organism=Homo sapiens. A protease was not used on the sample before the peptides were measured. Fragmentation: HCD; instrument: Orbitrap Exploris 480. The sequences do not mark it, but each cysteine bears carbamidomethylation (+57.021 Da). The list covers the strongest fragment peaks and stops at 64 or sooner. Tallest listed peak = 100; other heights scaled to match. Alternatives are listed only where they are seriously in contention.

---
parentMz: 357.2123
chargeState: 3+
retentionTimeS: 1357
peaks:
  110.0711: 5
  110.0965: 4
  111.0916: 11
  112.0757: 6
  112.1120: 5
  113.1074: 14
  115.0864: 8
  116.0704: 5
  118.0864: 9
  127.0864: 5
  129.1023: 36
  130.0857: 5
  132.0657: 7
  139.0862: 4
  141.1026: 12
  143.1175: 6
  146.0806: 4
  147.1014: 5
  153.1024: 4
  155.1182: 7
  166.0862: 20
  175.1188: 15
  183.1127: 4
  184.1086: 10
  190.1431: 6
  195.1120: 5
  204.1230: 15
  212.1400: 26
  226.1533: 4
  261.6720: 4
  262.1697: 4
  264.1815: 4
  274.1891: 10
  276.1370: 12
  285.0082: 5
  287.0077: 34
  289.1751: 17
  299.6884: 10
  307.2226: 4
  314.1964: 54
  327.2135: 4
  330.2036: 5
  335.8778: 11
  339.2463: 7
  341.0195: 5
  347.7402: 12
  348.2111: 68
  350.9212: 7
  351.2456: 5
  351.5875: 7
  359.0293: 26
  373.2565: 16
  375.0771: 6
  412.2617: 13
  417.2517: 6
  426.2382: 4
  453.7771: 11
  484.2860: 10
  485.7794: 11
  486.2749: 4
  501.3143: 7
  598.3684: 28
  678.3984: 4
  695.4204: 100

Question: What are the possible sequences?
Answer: VM(ox)KPPQVVR 99%

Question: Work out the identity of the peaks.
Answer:
175.1188: y1+
274.1891: y2+
373.2565: y3+
501.3143: y4+
598.3684: y5+
299.6884: y5++
695.4204: y6+
348.2111: y6++
412.2617: y7++
485.7794: y8++
484.2860: y4-NH3+
678.3984: y6-NH3+
453.7771: y8-CH4SO++
183.1127: b2-CH4SO+
335.8778: parent-CH4SO+++

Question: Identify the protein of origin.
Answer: Eukaryotic translation initiation factor 2 subunit 2 (EIF2S2, P20042), residues 203 to 211.